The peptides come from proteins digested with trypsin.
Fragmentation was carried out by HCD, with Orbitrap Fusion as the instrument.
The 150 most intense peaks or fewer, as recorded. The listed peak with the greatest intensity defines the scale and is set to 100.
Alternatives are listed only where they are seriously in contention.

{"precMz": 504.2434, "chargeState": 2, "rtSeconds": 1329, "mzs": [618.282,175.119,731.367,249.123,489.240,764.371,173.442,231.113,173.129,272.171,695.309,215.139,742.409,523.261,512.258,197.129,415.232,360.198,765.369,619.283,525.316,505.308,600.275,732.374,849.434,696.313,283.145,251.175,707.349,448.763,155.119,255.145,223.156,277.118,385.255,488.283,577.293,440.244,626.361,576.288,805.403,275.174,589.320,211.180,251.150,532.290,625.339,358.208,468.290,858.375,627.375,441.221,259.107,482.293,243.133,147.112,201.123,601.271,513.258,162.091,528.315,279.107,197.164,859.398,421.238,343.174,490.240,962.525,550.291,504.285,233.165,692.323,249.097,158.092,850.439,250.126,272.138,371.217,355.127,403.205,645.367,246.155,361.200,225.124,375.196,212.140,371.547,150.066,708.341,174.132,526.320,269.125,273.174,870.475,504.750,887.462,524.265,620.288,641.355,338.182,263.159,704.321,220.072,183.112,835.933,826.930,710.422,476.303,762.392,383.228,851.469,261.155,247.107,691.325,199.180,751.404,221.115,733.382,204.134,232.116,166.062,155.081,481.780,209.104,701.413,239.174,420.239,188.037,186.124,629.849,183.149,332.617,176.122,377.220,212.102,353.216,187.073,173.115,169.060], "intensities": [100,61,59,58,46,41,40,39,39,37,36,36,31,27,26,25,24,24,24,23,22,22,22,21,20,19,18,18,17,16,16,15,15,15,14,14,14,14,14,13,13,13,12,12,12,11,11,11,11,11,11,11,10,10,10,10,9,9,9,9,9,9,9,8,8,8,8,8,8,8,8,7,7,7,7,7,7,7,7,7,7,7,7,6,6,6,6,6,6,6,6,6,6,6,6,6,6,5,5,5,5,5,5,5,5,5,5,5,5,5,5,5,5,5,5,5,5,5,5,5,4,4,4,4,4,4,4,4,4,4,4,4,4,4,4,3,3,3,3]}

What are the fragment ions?
175.119 [y1] | 246.155 [y2] | 360.198 [y3] | 489.240 [y4] | 618.282 [y5] | 731.367 [y6] | 277.118 [b2] | 158.092 [y1-NH3] | 343.174 [y3-NH3] | 600.275 [y5-H2O] | 259.107 [b2-H2O] | 249.123 [a2] | 176.122 [y1 isotope] | 250.126 [a2 isotope] | 361.200 [y3 isotope] | 490.240 [y4 isotope] | 619.283 [y5 isotope] | 620.288 [y5 2nd isotope] | 732.374 [y6 isotope] | 733.382 [y6 2nd isotope]

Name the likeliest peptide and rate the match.
EFIEENAR, very high, 99%
Looks chimeric with: EGLLHISHIAHER (3+), giving 187.073 [b2] | 441.221 [y3] | 512.258 [y4] | 625.339 [y5] | 849.434 [y7]